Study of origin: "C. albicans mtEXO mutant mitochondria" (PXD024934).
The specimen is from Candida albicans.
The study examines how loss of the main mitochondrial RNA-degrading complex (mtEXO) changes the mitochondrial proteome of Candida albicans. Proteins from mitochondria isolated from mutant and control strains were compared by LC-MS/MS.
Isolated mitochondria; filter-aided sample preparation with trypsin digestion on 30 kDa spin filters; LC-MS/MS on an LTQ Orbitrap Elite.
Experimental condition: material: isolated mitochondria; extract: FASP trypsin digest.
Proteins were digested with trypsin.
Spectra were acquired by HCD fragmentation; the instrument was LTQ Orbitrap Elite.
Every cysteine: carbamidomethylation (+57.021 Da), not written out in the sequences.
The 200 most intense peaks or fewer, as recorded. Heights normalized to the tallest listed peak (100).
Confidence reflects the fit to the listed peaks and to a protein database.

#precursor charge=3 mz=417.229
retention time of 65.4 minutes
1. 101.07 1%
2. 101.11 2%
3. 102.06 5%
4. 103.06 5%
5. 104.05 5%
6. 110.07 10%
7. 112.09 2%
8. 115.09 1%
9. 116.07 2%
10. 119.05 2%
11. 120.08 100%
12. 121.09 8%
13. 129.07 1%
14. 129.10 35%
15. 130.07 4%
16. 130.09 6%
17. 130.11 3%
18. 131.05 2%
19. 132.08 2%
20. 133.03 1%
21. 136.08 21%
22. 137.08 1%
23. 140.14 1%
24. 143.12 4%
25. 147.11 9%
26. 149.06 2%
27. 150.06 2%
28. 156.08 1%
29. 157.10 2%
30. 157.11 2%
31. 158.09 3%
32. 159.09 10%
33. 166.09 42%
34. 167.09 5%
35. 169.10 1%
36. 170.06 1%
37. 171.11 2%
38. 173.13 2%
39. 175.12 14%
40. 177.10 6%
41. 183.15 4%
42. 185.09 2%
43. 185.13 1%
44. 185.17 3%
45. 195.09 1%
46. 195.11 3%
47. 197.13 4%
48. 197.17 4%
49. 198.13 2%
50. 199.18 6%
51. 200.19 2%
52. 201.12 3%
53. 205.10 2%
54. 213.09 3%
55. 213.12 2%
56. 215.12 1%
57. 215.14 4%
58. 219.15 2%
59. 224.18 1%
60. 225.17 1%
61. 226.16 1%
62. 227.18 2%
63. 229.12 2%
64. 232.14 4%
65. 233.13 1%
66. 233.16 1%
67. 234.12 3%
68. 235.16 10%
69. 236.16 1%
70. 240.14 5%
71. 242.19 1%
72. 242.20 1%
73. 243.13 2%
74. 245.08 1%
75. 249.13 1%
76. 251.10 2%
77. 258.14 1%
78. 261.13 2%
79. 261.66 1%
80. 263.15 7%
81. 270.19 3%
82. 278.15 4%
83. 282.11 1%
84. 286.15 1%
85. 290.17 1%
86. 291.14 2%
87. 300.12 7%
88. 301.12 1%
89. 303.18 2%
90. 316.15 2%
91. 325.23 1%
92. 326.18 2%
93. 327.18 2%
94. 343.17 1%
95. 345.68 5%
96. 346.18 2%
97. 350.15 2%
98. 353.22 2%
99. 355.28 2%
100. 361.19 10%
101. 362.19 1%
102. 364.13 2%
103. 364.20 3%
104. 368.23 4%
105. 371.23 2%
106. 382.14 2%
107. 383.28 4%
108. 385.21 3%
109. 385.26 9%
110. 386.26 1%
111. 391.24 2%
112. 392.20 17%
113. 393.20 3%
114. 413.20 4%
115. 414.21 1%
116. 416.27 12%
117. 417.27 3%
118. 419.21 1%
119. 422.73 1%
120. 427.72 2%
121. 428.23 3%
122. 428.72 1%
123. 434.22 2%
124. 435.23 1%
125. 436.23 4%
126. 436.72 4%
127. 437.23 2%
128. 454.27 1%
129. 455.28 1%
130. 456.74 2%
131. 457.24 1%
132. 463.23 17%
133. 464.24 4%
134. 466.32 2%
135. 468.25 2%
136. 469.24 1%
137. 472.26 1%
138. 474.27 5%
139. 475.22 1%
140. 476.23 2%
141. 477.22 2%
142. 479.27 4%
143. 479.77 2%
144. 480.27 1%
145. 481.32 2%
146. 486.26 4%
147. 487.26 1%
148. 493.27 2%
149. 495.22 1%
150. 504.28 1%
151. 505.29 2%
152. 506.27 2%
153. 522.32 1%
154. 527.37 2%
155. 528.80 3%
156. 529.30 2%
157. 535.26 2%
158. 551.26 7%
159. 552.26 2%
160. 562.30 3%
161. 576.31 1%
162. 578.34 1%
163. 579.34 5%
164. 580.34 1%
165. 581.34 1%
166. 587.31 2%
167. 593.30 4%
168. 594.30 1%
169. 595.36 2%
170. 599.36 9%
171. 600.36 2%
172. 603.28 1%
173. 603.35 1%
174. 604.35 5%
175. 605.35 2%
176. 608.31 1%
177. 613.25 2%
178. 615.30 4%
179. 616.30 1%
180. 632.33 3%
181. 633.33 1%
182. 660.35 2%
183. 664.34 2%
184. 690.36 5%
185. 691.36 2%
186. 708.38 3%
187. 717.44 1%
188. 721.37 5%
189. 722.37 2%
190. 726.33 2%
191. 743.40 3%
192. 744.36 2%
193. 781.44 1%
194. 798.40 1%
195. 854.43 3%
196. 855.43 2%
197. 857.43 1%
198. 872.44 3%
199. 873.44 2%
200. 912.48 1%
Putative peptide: KLEDEKEIVF (confidence 0.99)
Modified residues: none
Molecular formula: C57H92N12O19
Explained intensity: 27%
Bonds covered: 8 of 9
Protein's organism: Candida albicans
Peak annotations: a(1) 101.11; Imm-E 102.06; Imm-F 120.08; Imm-F M+1 121.09; y(1) 166.09; y(1) M+1 167.09; b(2)-H2O 224.18; b(2) 242.19; b(3)-H2O 353.22; b(3) 371.23; b(7)-H2O^2 427.72; b(7)^2 436.72; b(7)^2 M+1 437.23; b(4)-H2O 468.25; b(4) 486.26; b(4) M+1 487.26; b(8)^2 493.27; a(5) 587.31; b(5) 615.30; b(5) M+1 616.30; b(6) 743.40; b(7)-H2O 854.43; b(7)-H2O M+1 855.43; b(7) 872.44; b(7) M+1 873.44